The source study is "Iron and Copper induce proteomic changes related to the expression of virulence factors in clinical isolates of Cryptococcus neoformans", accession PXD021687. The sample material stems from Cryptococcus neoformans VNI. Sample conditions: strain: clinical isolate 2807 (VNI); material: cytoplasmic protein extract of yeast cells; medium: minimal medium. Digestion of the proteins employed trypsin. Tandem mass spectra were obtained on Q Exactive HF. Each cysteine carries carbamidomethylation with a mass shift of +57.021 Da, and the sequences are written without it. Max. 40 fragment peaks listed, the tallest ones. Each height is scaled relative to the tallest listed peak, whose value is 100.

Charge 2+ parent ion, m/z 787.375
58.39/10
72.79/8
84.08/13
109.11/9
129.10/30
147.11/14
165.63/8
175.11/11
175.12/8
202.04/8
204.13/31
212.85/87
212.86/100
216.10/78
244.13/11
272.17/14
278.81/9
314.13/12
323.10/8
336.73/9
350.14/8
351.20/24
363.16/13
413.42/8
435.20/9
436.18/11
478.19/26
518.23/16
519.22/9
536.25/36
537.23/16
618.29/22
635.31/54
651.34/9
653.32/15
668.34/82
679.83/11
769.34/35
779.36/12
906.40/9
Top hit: TNFDKYHPGYFGK (prob. 99%)
Calculated mass: 1572.7361 Da
Explained intensity: 37%
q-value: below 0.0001
Protein: Large subunit ribosomal protein L27Ae (CNAG_03747, J9VFV3)
Residues: 43-55
Observed mass: 1572.735 Da
Fragment assignments: 668.34 [y6], 216.10 [b2], 204.13 [y2], 129.10 [y1-H2O], 478.19 [b4], 351.20 [y3], 147.11 [y1], 363.16 [b3], 84.08 [immonium K-NH3], 679.83 [y11^2], 906.40 [b7]